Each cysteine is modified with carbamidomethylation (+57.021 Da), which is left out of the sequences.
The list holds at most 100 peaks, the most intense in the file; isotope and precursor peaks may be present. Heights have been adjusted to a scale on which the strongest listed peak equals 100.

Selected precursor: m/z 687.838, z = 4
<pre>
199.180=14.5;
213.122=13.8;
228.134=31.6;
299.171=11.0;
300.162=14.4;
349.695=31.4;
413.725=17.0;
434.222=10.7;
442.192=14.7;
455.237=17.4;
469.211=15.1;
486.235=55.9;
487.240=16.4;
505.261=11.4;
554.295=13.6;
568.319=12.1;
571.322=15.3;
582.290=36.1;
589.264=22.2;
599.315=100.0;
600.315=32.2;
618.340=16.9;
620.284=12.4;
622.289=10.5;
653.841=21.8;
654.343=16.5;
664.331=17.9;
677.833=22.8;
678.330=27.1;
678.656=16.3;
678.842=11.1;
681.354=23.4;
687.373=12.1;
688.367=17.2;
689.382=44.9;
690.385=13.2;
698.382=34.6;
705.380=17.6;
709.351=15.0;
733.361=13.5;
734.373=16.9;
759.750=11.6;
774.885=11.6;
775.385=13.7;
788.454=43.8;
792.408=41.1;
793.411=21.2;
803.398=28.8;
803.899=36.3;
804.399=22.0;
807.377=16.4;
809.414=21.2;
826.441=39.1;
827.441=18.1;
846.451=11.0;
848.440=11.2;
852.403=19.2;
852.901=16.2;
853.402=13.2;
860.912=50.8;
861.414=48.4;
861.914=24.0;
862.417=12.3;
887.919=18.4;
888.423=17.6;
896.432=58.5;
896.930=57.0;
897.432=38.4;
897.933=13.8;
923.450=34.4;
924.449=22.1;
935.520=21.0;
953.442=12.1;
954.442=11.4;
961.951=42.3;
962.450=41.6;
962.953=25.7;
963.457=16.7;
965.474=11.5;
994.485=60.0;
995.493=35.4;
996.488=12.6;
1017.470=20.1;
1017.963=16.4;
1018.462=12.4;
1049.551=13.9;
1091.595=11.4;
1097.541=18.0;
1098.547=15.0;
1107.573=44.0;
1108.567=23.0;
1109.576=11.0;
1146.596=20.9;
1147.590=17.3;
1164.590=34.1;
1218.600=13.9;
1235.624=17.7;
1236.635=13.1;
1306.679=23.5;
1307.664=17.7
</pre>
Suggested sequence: [Carbamyl]-KENALVQMADGNQAQLAMSHLNGHK
Posterior probability: 0.99
Competing matches: none in contention
Mods: carbamylation on the N-terminus
Elemental formula: C113H186N38O38S2
Order not fixed by the main ion series: K1-A4, N12-Q13, N22-K25
Ion assignments:
m/z 228.134: int. VQ
m/z 299.171: int. NAL
m/z 300.162: b5++
m/z 349.695: b6++
m/z 413.725: b7++
m/z 455.237: y4
m/z 469.211: b4-NH3
m/z 486.235: b4
m/z 487.240: b4 13C
m/z 554.295: y10++
m/z 568.319: y5
m/z 571.322: a5
m/z 582.290: b5-NH3
m/z 599.315: b5
m/z 600.315: b5 13C
m/z 653.841: y12++
m/z 654.343: y12++ 13C
m/z 681.354: b6-NH3
m/z 698.382: b6
m/z 705.380: y6
m/z 709.351: y13-NH3++
m/z 774.885: y14++
m/z 775.385: y7-NH3
m/z 792.408: y7
m/z 793.411: y7 13C
m/z 803.398: y15++
m/z 803.899: y15++ 13C
m/z 804.399: y15++ 13C2
m/z 809.414: b7-NH3
m/z 826.441: b7
m/z 827.441: b7 13C
m/z 852.403: y16-NH3++
m/z 852.901: y16-NH3++ 13C
m/z 853.402: y16-NH3++ 13C2
m/z 860.912: y16++
m/z 861.414: y16++ 13C
m/z 861.914: y16++ 13C2
m/z 862.417: y16++ 13C3
m/z 887.919: y17-NH3++
m/z 888.423: y17-NH3++ 13C
m/z 896.432: y17++
m/z 896.930: y17++ 13C
m/z 897.432: y17++ 13C2
m/z 897.933: y17++ 13C3
m/z 923.450: y8
m/z 924.449: y8 13C
m/z 953.442: y18-NH3++
m/z 961.951: y18++
m/z 962.450: y18++ 13C
m/z 962.953: y18++ 13C2
m/z 963.457: y18++ 13C3
m/z 994.485: y9
m/z 995.493: y9 13C
m/z 996.488: y9 13C2
m/z 1017.470: y19-NH3++
m/z 1017.963: y19-NH3++ 13C
m/z 1018.462: y19-NH3++ 13C2
m/z 1107.573: y10
m/z 1108.567: y10 13C
m/z 1109.576: y10 13C2
m/z 1218.600: y11-NH3
m/z 1235.624: y11
m/z 1236.635: y11 13C
m/z 1306.679: y12

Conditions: Organism(s): Homo sapiens. Experimental condition: strain: LoVo. Digestion was done with trypsin. Fragmentation by HCD.